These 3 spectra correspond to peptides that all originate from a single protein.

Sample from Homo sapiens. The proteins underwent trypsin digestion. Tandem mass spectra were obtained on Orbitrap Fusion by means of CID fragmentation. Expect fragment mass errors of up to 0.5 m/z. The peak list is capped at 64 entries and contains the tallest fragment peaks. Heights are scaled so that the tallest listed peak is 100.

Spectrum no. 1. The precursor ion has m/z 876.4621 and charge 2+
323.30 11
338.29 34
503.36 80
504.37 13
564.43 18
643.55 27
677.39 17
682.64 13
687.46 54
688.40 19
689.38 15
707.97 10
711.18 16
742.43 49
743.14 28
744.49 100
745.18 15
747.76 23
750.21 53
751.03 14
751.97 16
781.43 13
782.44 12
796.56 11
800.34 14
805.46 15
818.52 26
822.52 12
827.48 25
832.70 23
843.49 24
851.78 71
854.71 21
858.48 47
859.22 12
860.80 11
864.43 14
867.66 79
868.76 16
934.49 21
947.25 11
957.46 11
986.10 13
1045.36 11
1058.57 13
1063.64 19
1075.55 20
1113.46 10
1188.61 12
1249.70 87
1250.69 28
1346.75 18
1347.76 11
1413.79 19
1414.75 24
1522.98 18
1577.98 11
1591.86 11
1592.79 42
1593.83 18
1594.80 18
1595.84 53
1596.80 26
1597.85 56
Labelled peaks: y4 at 503.36; y7 +EAD at 818.52; y8 +E at 947.25; y9 +Q at 1075.55; y10 +L at 1188.61; y12 +SA at 1346.75; b3 +(+304.21)-TSA at 564.43; b4 +L at 677.39; b5 +Q at 805.46; b6 +E at 934.49; b7 +E at 1063.64; b9 +AD at 1249.70; b12 +SIQ at 1577.98; y9-NH3 at 1058.57; p-H2O^2+ at 867.66; y4 isotope at 504.37; b9 isotope at 1250.69; y12 isotope at 1347.76
Proposed peptide: (+304.21)-TSALQEEADSIQR
Est. probability: 99%

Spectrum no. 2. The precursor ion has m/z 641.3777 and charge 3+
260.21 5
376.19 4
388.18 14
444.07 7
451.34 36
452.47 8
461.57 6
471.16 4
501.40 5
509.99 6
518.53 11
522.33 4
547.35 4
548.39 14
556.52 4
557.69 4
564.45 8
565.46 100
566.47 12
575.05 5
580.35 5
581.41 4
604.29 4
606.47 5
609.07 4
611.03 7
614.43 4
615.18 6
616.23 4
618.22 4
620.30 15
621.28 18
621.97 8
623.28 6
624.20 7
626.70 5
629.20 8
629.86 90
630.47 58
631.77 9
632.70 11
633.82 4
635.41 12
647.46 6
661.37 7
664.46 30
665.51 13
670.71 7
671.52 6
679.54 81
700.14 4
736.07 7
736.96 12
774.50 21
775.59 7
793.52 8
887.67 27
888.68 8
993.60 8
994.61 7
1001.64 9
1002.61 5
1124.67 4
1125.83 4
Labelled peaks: y1 +K(+304.21) at 451.34; y3 +VN at 664.46; y4 +E at 793.52; y6^2+ +NQ at 518.53; y7^2+ +L at 575.05; y8^2+ +L at 631.77; b3 +(+304.21)-NEL at 661.37; b4 +L at 774.50; b5 +L at 887.67; b6 +N at 1001.64; b6^2+ at 501.40; b8^2+ +QE at 629.86; b9^2+ +V at 679.54; y2-H2O at 547.35; y3-NH3 at 647.46; b2 or y2-NH3 at 548.39; y2 or b7^2+ at 565.46; p-H2O^3+ at 635.41; y1 isotope at 452.47; y3 isotope at 665.51; b5 isotope at 888.68; b6 isotope at 1002.61
Proposed peptide: (+304.21)-NELLLNQEVNK(+304.21)
Est. probability: 99%

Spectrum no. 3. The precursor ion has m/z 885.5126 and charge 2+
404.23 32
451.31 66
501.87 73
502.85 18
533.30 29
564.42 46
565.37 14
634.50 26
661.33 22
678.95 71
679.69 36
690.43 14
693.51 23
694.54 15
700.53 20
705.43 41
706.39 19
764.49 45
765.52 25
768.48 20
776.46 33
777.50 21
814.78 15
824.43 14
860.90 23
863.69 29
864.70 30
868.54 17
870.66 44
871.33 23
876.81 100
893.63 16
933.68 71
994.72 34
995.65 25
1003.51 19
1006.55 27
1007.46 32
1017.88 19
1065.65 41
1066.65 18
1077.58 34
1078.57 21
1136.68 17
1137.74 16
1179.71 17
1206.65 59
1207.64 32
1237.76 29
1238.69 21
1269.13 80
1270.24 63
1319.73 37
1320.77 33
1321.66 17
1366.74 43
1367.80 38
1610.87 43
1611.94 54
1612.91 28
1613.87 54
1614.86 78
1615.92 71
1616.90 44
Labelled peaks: y1 +K(+304.21) at 451.31; y2 +L at 564.42; y3 +E at 693.51; y4 +A at 764.49; y5 +E at 893.63; y6 +T at 994.72; y7 +A at 1065.65; y8 +A at 1136.68; y9 +T at 1237.76; y10 +E at 1366.74; b1 +(+304.21)-V at 404.23; b2 +E at 533.30; b3 +T at 634.50; b4 +A at 705.43; b5 +A at 776.46; b7 +TE at 1006.55; b8 +A at 1077.58; b9 +E at 1206.65; b10 +L at 1319.73; p-H2O^2+ at 876.81; y2 isotope at 565.37; b4 isotope at 706.39; y4 isotope at 765.52; b5 isotope at 777.50; y6 isotope at 995.65; y7 isotope at 1066.65; b8 isotope at 1078.57; y8 isotope at 1137.74; b9 isotope at 1207.64; y9 isotope at 1238.69; b10 isotope at 1320.77; y10 isotope at 1367.80
Proposed peptide: (+304.21)-VETAATEAELK(+304.21)
Est. probability: 99%

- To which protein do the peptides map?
  Nesprin-2 (SYNE2, Q8WXH0).